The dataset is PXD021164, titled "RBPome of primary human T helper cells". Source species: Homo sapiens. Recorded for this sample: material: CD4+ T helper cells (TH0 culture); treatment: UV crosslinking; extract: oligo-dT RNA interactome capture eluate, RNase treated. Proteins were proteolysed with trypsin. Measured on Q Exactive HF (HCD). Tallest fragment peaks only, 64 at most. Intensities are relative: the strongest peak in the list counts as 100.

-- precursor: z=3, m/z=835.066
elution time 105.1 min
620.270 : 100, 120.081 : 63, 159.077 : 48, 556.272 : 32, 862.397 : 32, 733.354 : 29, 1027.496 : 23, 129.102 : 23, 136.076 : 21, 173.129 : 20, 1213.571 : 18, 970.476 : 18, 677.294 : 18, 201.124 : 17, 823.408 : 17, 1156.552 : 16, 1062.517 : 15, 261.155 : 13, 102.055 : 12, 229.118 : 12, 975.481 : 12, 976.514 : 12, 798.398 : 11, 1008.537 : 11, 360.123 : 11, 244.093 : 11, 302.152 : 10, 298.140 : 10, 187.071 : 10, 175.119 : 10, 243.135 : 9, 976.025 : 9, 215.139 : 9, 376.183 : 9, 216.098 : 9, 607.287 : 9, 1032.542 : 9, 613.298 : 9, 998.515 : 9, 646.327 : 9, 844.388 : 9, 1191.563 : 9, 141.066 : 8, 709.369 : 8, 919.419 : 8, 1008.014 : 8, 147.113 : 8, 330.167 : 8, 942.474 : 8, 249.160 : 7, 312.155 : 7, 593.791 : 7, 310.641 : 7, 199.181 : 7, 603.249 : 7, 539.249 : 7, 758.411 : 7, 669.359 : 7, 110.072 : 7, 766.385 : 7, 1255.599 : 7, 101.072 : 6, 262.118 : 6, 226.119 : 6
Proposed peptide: IREYFGGFGE[Carbamidomethyl]VESIELPM[Oxidation]DNK
Probability correct: 0.80
Measured neutral mass: 2502.176 Da
Peak assignments:
y1	147.113
y2	261.155
y3	376.183
y4++	262.118
y5	620.270
y5++	310.641
y6	733.354
y7	862.397
y8	975.481
y9	1062.517
y10	1191.563
b5	709.369
b6	766.385
b7	823.408
b8	970.476
b9	1027.496
b10	1213.571
b10++	607.287
b16++	942.474
y1-H2O	129.102
y5-CH4SO	556.272
y5-NH3	603.249
y6-CH4SO	669.359
y7-CH4SO	798.398
y7-H2O	844.388
y9-CH4SO	998.515
SI-CO internal	173.129
SI internal	201.124
IE-CO internal	215.139
GE[Carbamidomethyl]-CO internal	216.098
VE internal	229.118
IE internal	243.135
GE[Carbamidomethyl] internal	244.093
ESI-H2O internal	312.155
ESI internal	330.167
PM[Oxidation]D internal	360.123
imm E	102.055
imm F	120.081
imm Y	136.076